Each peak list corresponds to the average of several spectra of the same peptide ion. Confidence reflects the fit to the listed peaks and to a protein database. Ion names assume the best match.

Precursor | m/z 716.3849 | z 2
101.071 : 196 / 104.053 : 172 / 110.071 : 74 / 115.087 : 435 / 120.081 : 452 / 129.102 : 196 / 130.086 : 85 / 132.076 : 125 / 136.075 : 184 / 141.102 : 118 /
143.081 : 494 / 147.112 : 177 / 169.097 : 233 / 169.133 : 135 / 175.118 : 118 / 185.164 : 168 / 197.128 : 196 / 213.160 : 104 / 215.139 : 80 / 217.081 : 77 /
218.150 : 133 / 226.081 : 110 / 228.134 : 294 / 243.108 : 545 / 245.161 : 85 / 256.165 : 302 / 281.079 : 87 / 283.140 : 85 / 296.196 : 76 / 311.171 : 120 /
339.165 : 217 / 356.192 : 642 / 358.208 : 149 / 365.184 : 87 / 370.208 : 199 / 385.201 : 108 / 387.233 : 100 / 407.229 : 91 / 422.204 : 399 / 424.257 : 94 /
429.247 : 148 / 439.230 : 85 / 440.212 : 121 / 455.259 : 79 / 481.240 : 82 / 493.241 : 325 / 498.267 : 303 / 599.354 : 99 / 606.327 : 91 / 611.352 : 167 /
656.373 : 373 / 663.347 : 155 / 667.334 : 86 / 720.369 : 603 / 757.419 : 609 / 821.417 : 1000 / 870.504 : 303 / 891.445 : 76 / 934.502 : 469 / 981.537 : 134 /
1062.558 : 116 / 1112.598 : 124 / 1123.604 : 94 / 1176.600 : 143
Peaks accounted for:
* 147.112 = y1 +K
* 218.150 = y2 +A
* 365.184 = y3 +M[Oxidation]
* 422.204 = y4 +G
* 493.241 = y5 +A
* 606.327 = y6 +L
* 663.347 = y7 +G
* 720.369 = y8 +G
* 821.417 = y9 +T
* 934.502 = y10 +L
* 1062.558 = y11 +Q
* 1176.600 = y12 +N
* 143.081 = b1 +[Carbamyl]-V
* 256.165 = b2 +I
* 370.208 = b3 +N
* 498.267 = b4 +Q
* 611.352 = b5 +L
* 129.102 = y1-H2O
* 130.086 = y1-NH3
* 358.208 = y4-CH4SO
* 429.247 = y5-CH4SO
* 599.354 = y7-CH4SO
* 656.373 = y8-CH4SO
* 757.419 = y9-CH4SO
* 870.504 = y10-CH4SO
* 1112.598 = y12-CH4SO
* 481.240 = b4-NH3
* 115.087 = a1
* 197.128 = internal-LT-H2O
* 215.139 = internal-LT
* 228.134 = internal-IN
* 243.108 = internal-NQ
* 356.192 = internal-INQ
* 101.071 = immonium Q
* 104.053 = immonium M
Candidate: [Carbamyl]-VINQLTGGLAGM[Oxidation]AK
Estimated probability: 99%
Theoretical neutral mass: 1430.7551 Da
Matched intensity: 73%
Cleavages seen: 13 of 13

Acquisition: Species: Escherichia coli. Fragmented by HCD.